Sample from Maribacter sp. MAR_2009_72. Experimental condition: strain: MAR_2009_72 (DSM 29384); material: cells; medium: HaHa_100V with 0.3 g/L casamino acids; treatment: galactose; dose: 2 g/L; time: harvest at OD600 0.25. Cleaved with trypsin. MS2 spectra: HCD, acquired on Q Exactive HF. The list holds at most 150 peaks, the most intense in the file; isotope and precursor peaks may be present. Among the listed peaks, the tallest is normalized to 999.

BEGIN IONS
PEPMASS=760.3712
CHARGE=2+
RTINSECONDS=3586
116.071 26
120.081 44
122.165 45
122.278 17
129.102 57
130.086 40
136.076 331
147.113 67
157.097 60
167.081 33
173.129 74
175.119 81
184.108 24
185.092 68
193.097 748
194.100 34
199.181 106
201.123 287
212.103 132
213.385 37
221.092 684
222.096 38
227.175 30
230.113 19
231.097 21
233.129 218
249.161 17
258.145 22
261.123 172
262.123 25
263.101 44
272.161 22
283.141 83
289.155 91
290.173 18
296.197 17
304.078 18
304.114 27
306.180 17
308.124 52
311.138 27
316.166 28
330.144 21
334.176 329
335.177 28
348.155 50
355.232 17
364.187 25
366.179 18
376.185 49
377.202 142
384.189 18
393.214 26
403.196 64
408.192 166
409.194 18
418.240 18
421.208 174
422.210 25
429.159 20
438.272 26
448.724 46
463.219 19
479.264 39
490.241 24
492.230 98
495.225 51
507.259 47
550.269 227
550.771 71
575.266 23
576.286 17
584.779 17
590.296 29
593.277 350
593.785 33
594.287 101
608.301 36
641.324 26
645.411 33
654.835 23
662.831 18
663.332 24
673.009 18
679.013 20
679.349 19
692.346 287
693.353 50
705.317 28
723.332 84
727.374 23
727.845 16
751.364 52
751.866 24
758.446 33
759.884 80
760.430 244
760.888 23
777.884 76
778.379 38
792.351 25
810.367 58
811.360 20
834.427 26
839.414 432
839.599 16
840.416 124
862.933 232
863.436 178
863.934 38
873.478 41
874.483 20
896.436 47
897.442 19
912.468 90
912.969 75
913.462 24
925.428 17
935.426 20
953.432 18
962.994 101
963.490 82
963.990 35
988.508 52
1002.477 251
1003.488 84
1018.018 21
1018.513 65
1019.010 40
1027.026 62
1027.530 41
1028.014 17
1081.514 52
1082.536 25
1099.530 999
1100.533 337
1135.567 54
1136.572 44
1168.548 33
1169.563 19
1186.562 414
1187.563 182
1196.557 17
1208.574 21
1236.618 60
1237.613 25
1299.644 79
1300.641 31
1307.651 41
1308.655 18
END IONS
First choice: GYLSPYFVTDSE(+14.02)K (90%)
Chemical formula: C71H102N14O23; Calculated mass: 1518.7242 Da; Precursor error: +2.4 ppm; Share of listed intensity explained: 69%; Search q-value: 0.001; Precursor neutral mass: 1518.728 Da; Residues the ladder does not order: G1-Y2
Peak assignments: y1 = 147.11; y2 = 290.17; y3 = 377.20; y4 = 492.23; y5 = 593.28; y6 = 692.35; y7 = 839.41; y8 = 1002.48; y9 = 1099.53; y9^2+ = 550.27; y10 = 1186.56; y11 = 1299.64; b2 = 221.09; b3 = 334.18; b4 = 421.21; y1-18 = 129.10; y1-17 = 130.09; y2-18 = 272.16; y5-18 = 575.27; y9-18 = 1081.51; y10-18 = 1168.55; y10-18^2+ = 584.78; y11-18^2+ = 641.32; b3-18 = 316.17; b4-18 = 403.20; a2 = 193.10; a3 = 306.18; a4 = 393.21; precursor-18^2+ = 751.36; internal-SP-28 = 157.10; internal-SP-18 = 167.08; internal-LS-28 = 173.13; internal-SP = 185.09; internal-LS = 201.12; internal-SE(+14.02) = 231.10; internal-PY-28 = 233.13; internal-PY = 261.12; internal-TDS = 304.11; internal-YF = 311.14; internal-SPY-18 = 330.14; internal-SPY = 348.16; internal-YLS = 364.19; internal-PYF = 408.19; internal-FVTD = 463.22; internal-SPYF = 495.23; internal-PYFV = 507.26; internal-PYFVTD = 723.33; F immonium = 120.08; Y immonium = 136.08; a2 iso1 = 194.10; b2 iso1 = 222.10; b3 iso1 = 335.18; internal-PYF iso1 = 409.19; b4 iso1 = 422.21; y9^2+ iso1 = 550.77; y6 iso1 = 693.35; precursor-18^2+ iso1 = 751.87; y7 iso1 = 840.42; y8 iso1 = 1003.49; y9 iso1 = 1100.53; y10 iso1 = 1187.56; y11 iso1 = 1300.64